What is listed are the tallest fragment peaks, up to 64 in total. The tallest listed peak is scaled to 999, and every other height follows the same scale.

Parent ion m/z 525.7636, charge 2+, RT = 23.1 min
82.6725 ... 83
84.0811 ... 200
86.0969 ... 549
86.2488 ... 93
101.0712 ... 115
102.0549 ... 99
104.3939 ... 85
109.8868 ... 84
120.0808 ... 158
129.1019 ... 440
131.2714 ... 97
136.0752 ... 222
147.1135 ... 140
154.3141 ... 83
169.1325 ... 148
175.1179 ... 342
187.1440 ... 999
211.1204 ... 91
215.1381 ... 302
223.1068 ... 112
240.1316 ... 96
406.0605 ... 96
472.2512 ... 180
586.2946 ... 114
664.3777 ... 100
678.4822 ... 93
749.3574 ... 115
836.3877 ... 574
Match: TLSYNPAER, confident
Formula: C45H71N13O16
Monoisotopic mass: 1049.5142 Da
Precursor error: -1.5 ppm
Explained intensity: 60%
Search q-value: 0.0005
Taxon: Aspergillus brasiliensis
Observed mass: 1049.513 Da
Matched peaks:
175.1179 y(1)
472.2512 y(4)
586.2946 y(5)
749.3574 y(6)
836.3877 y(7)
215.1381 b(2)
187.1440 a(2)
86.0969 Imm-L/I
102.0549 Imm-E
136.0752 Imm-Y

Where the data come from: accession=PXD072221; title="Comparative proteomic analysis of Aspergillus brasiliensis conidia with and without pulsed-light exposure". This one is from Aspergillus brasiliensis CBS 101740. Shotgun proteomics compared Aspergillus brasiliensis conidia exposed to a high-fluence pulsed-light treatment (xenon lamp) with untreated conidia, to assess molecular alterations such as oxidative damage. Four biological replicates per condition, label-free. Experimental condition: strain: CBS 101740; material: conidia; treatment: pulsed light; dose: 1.24 J/cm2. Proteolytic enzyme: trypsin. Instrument used: Q Exactive HF.